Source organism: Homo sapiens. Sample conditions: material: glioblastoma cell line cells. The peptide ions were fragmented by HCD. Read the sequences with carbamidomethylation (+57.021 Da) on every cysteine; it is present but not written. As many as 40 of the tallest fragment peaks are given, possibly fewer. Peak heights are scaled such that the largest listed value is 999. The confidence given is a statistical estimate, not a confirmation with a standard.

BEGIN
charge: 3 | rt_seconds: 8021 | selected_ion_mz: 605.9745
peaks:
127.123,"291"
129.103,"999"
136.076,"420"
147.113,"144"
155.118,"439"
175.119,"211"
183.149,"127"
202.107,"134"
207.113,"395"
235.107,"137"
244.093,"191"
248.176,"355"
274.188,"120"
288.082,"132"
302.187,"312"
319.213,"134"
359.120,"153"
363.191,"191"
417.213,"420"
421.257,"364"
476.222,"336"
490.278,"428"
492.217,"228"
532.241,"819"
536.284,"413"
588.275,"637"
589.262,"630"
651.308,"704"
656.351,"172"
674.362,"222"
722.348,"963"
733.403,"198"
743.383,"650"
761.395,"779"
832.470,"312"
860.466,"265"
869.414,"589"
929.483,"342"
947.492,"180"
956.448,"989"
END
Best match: RLYGPSSVSFADDFVR
P(correct): 99%
Elemental formula: C82H122N22O25
Explained intensity: 57%
Protein match: Serpin H1 (SERPINH1, P50454)
Location: 133-148
Species: Homo sapiens
Labelled peaks: 136.076 -> imm Y, 175.119 -> y1, 207.113 -> internal SF-CO, 235.107 -> internal SF, 274.188 -> y2, 421.257 -> y3, 490.278 -> b4, 536.284 -> y4, 651.308 -> y5, 656.351 -> b6-H2O, 674.362 -> b6, 722.348 -> y6, 733.403 -> a7, 743.383 -> b7-H2O, 761.395 -> b7, 832.470 -> a8, 860.466 -> b8, 869.414 -> y7, 929.483 -> b9-H2O, 947.492 -> b9, 956.448 -> y8